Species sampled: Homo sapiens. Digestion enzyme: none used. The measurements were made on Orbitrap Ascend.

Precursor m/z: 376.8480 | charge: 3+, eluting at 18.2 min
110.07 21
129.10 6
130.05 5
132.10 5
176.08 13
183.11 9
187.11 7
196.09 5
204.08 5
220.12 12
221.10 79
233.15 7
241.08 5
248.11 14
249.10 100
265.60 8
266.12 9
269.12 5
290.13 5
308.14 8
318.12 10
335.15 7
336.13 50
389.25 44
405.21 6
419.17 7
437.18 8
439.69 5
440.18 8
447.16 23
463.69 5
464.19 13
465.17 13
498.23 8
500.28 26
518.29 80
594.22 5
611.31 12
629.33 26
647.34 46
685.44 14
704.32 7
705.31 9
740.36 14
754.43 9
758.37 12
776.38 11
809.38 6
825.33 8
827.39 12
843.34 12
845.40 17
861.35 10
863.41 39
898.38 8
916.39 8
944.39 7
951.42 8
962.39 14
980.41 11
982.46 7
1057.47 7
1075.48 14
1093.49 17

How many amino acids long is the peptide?
The peptide is 9 residues long.

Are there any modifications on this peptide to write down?
No modifications to list.

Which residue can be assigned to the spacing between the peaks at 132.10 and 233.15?
The residue mass of threonine (T) is 101.05, which matches the gap of 101.05.

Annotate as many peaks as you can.
132.10 (y(1)); 233.15 (y(2)); 389.25 (y(3)); 518.29 (y(4)); 647.34 (y(5)); 776.38 (y(6)); 863.41 (y(7)); 266.12 (b(2)); 500.28 (y(4)-H2O); 629.33 (y(5)-H2O); 758.37 (y(6)-H2O); 845.40 (y(7)-H2O); 982.46 (y(8)-H2O); 248.11 (b(2)-H2O); 249.10 (b(2)-NH3); 335.15 (b(3)-H2O); 336.13 (b(3)-NH3); 464.19 (b(4)-H2O); 465.17 (b(4)-NH3); 594.22 (b(5)-NH3); 439.69 (b(7)-H2O 2+); 440.18 (b(7)-NH3 2+); 980.41 (b(8)-NH3); 110.07 (imm(H))

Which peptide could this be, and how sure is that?
1) QHSEEERTL (very high, 99%)

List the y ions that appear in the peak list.
y1, y2, y3, y4, y5, y6 and y7.

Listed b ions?
b2.

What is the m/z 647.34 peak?
What appears at m/z 647.34 is y(5), namely the last 5 residues (EERTL), charge 1+.

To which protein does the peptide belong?
Nuclear prelamin A recognition factor (NARF, Q9UHQ1), residues 157 to 165.